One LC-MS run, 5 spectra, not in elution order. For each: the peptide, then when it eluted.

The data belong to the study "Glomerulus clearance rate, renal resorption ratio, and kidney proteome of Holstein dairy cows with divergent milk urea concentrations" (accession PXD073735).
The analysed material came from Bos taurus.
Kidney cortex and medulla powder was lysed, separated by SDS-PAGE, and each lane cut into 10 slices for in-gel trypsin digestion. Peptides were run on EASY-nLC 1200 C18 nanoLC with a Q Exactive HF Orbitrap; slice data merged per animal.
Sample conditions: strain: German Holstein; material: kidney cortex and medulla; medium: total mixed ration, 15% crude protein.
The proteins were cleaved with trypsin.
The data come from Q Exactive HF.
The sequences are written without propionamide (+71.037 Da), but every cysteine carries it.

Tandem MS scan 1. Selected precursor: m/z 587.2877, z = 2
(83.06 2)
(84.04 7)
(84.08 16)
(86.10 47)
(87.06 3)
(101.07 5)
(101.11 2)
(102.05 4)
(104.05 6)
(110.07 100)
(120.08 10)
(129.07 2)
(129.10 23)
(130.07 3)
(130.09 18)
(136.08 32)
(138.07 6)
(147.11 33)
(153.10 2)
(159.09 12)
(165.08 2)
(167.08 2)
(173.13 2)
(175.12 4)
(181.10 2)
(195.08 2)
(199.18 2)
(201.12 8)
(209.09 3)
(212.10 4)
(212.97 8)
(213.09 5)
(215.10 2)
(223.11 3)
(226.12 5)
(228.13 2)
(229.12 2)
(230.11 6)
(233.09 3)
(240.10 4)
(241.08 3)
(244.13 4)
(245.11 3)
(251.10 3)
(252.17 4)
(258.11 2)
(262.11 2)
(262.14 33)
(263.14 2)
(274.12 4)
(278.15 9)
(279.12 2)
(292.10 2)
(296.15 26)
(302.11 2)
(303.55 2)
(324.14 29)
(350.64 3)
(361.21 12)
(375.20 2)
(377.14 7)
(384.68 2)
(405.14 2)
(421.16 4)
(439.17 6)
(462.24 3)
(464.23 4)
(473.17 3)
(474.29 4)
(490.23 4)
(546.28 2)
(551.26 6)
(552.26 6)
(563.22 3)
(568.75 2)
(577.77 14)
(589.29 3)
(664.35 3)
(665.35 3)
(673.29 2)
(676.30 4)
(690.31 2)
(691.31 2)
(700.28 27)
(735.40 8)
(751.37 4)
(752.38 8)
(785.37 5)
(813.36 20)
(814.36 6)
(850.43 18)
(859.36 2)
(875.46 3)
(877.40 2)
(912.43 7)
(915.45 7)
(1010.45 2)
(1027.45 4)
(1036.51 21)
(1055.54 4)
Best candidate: HWDFNIVDK
Confidence: secure
Fragment matches: Imm-H at 110.07; Imm-L/I at 86.10; y(2) at 262.14; y(1) at 147.11; b(2) at 324.14; b(5) at 700.28; a(2) at 296.15; y(1)-H2O at 129.10; y(8) at 1036.51; b(6) at 813.36; y(7) at 850.43; y(1)-NH3 at 130.09; Imm-K-NH3 at 84.08; y(3) at 361.21; Imm-W at 159.09; Imm-F at 120.08; y(6) at 735.40; internal DFN at 377.14; b(7) at 912.43; b(3) at 439.17; a(6) at 785.37; internal DFNI at 490.23; internal WD-CO at 274.12; y(2)-H2O at 244.13; b(3)-H2O at 421.16; y(4) at 474.29; b(5)^2 at 350.64; y(2)-NH3 at 245.11; internal WDFN at 563.22; Imm-N at 87.06; internal NI at 228.13; Imm-K at 101.11; internal WD at 302.11; internal VD at 215.10
tR = 51.6 min

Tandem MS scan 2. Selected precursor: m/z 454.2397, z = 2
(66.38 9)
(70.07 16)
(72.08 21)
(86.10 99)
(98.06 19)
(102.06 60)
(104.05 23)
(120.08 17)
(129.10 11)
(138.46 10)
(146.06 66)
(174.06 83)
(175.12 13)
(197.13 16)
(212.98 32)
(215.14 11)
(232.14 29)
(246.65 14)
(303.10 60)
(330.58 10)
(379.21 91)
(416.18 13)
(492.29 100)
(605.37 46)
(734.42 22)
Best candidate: [Acetyl]-MEIIFGR
Confidence: secure
Fragment matches: y(4) at 492.29; Imm-L/I at 86.10; y(3) at 379.21; b(1) at 174.06; a(1) at 146.06; b(2) at 303.10; Imm-E at 102.06; y(5) at 605.37; y(2) at 232.14; Imm-M at 104.05; y(6) at 734.42; Imm-F at 120.08; y(4)^2 at 246.65; y(1) at 175.12; b(3) at 416.18
tR = 82.1 min

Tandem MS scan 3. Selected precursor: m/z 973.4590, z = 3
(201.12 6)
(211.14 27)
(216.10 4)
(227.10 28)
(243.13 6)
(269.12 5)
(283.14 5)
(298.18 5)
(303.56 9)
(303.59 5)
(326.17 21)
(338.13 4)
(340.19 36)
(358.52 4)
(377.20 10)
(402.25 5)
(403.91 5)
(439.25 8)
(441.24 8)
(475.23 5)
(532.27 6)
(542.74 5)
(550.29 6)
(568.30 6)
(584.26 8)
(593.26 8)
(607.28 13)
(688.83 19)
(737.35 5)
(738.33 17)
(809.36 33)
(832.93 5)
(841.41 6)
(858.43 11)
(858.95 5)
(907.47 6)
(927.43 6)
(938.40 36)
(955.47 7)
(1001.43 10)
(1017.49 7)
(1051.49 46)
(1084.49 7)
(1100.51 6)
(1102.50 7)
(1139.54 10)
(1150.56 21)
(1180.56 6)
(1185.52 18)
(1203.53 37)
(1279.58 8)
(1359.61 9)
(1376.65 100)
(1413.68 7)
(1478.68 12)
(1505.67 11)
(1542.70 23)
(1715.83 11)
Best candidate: KVYM[Oxidation]DYNATTPLEPEVIEAMTEAMR
Confidence: secure
Fragment matches: y(12) at 1376.65; y(9) at 1051.49; b(10) at 1203.53; y(8) at 938.40; internal PLE at 340.19; y(7) at 809.36; internal EP at 227.10; b(2)-NH3 at 211.14; b(13) at 1542.70; internal PEV at 326.17; y(10) at 1150.56; y(12)^2 at 688.83; b(10)-H2O at 1185.52; y(6) at 738.33; y(5) at 607.28; y(15)^2 at 858.43; y(15) at 1715.83; y(13) at 1505.67; b(10)-CH4SO at 1139.54; b(8) at 1001.43; y(3) at 377.20; y(12)-NH3 at 1359.61; y(11) at 1279.58; internal PEVI at 439.25; internal TPLE at 441.24; b(10)-H2O^2 at 593.26; b(12) at 1413.68; b(9) at 1102.50; b(9)-H2O at 1084.49; internal LE at 243.13; internal PEVIE at 568.30; b(9)-H2O^2 at 542.74
tR = 78.7 min

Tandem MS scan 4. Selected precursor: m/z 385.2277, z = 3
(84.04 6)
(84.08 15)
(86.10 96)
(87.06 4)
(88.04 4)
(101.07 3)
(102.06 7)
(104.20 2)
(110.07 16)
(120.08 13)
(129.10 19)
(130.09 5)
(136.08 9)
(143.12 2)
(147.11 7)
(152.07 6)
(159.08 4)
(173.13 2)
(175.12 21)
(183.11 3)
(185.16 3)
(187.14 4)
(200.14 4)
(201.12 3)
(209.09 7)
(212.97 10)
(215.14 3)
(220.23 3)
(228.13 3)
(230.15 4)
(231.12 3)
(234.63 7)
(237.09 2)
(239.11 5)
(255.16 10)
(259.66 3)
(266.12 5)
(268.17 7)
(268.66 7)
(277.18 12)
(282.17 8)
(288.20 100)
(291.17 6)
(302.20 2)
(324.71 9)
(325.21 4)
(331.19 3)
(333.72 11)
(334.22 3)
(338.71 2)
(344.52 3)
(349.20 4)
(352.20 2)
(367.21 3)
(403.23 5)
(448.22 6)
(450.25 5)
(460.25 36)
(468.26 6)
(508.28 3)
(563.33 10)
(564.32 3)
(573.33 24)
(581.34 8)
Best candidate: TKHTLIGDIR
Confidence: secure
Fragment matches: y(2) at 288.20; Imm-L/I at 86.10; y(4) at 460.25; y(5) at 573.33; y(1) at 175.12; Imm-H at 110.07; Imm-K-NH3 at 84.08; b(5)-H2O at 563.33; b(5)-H2O^2 at 282.17; b(5) at 581.34; b(4)^2 at 234.63; b(5)^2 at 291.17; b(4) at 468.26; y(3) at 403.23; b(4)-H2O at 450.25; internal HT at 239.11; Imm-D at 88.04; b(3)-H2O at 349.20; b(2) at 230.15; internal TL-CO at 187.14; b(3) at 367.21; b(5)-NH3 at 564.32; internal TL at 215.14; b(6)-H2O^2 at 338.71
tR = 23.7 min

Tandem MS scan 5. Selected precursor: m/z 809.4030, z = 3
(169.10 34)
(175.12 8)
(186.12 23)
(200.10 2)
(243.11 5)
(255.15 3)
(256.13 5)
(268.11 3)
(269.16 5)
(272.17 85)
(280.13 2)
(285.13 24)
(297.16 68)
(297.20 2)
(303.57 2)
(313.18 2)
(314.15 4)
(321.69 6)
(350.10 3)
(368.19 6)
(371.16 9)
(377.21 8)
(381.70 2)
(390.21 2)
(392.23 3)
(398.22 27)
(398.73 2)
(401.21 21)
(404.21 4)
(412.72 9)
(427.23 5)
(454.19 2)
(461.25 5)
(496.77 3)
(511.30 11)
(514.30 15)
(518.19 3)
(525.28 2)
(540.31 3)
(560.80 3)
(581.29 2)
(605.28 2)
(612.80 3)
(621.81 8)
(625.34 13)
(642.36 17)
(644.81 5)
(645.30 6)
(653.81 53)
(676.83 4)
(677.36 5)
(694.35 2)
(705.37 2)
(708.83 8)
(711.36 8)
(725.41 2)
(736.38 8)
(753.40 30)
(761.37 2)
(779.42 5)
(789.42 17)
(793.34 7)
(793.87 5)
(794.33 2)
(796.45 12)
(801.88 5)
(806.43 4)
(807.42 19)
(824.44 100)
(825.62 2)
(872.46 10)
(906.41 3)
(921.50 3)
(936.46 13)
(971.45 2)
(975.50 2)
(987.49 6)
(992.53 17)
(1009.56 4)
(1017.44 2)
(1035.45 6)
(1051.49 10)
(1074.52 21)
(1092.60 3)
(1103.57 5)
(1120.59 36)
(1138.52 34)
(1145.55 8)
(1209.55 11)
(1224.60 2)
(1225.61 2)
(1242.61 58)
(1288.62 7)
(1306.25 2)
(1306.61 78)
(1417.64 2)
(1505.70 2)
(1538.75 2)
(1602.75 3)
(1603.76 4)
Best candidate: FHILNQAPAQPASDM[Oxidation]FQLEPR
Confidence: secure
Fragment matches: b(7) at 824.44; y(2) at 272.17; y(11) at 1306.61; internal QAP at 297.16; y(11)-CH4SO at 1242.61; y(11)^2 at 653.81; b(10) at 1120.59; internal AP at 169.10; y(9) at 1138.52; b(6) at 753.40; b(3) at 398.22; b(2) at 285.13; y(9)-CH4SO at 1074.52; y(3) at 401.21; b(7)-NH3 at 807.42; b(9) at 992.53; y(5) at 642.36; y(6) at 789.42; y(4) at 514.30; y(7) at 936.46; b(5) at 625.34; a(7) at 796.45; y(10) at 1209.55; b(4) at 511.30; y(7)-CH4SO at 872.46; y(8) at 1051.49; b(7)^2 at 412.72; internal PASD at 371.16; b(6)^2 at 377.21; y(12)-H2O^2 at 708.83; y(10)-CH4SO at 1145.55; y(11)-CH4SO^2 at 621.81; b(6)-NH3 at 736.38; y(1) at 175.12; y(8)-CH4SO at 987.49; internal QAPA at 368.19; y(11)-H2O^2 isotope at 645.30; b(8)^2 at 461.25; b(10)-NH3 at 1103.57; internal PAS at 256.13; y(11)-H2O^2 at 644.81; y(14)^2 at 801.88; internal NQ at 243.11; internal LNQA at 427.23; b(7)-H2O at 806.43; internal NQA at 314.15; b(7)-NH3^2 at 404.21; y(14) isotope at 1603.76; b(9)^2 at 496.77; b(10)^2 at 560.80; a(10) at 1092.60; internal PASDM[Oxidation] at 518.19; y(2)-NH3 at 255.15; b(8) at 921.50; y(14) at 1602.75; internal SDM[Oxidation] at 350.10; y(14)-CH4SO at 1538.75; y(13) at 1505.70; y(12)-NH3 at 1417.64; b(5)^2 at 313.18; a(6) at 725.41; b(9)-NH3 at 975.50; internal QA at 200.10; y(10)^2 at 605.28
tR = 55.5 min